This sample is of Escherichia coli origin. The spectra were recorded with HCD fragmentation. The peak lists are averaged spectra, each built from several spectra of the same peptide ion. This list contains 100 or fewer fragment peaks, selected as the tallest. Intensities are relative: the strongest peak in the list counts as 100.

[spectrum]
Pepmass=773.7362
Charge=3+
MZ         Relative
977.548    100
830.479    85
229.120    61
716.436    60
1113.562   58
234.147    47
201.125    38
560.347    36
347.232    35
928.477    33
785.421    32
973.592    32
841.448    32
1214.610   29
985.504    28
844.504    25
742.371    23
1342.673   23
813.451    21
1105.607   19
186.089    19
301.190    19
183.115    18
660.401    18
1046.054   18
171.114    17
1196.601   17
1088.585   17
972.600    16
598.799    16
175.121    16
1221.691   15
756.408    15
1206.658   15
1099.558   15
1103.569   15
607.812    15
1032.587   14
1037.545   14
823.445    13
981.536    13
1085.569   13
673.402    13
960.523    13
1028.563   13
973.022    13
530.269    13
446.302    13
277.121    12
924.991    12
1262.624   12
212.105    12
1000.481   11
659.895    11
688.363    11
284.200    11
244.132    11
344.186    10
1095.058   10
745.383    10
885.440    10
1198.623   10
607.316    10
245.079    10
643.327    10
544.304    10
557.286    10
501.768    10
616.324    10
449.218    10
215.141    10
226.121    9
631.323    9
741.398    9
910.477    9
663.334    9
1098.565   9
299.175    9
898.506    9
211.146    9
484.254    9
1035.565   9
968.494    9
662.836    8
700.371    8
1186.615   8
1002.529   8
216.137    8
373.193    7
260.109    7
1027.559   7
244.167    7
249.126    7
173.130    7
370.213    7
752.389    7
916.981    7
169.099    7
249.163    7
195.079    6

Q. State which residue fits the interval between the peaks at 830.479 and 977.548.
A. Spacing 147.069 -> phenylalanine (F), residue mass 147.068.

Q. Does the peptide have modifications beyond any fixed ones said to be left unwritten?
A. No, none.

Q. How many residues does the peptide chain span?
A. Its length is 21 residues.

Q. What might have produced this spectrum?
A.
1. LDEIDRVSGQTQFNGVNVLSK 0.99

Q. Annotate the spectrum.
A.
m/z 234.147: y_2
m/z 347.232: y_3
m/z 446.302: y_4
m/z 560.347: y_5
m/z 716.436: y_7
m/z 830.479: y_8
m/z 977.548: y_9
m/z 1105.607: y_10
m/z 1206.658: y_11
m/z 924.991: y_17^2
m/z 981.536: y_18^2
m/z 1046.054: y_19^2
m/z 1103.569: y_20^2
m/z 229.120: b_2
m/z 841.448: b_7
m/z 928.477: b_8
m/z 985.504: b_9
m/z 1113.562: b_10
m/z 557.286: b_10^2
m/z 1214.610: b_11
m/z 607.812: b_11^2
m/z 1342.673: b_12
m/z 216.137: y_2-H2O
m/z 215.141: y_4-NH3^2
m/z 813.451: y_8-NH3
m/z 960.523: y_9-NH3
m/z 1088.585: y_10-NH3
m/z 544.304: y_10-H2O^2
m/z 973.022: y_18-NH3^2
m/z 1037.545: y_19-NH3^2
m/z 1095.058: y_20-NH3^2
m/z 823.445: b_7-H2O
m/z 910.477: b_8-H2O
m/z 484.254: b_9-H2O^2
m/z 1196.601: b_11-H2O
m/z 598.799: b_11-H2O^2
m/z 662.836: b_12-H2O^2
m/z 201.125: a_2
m/z 1085.569: a_10
m/z 1186.615: a_11
m/z 186.089: internal GQ
m/z 226.121: internal VSG-H2O
m/z 244.132: internal VSG
m/z 245.079: internal DE
m/z 370.213: internal GVNV
m/z 663.334: b_12-H2O^2 isotope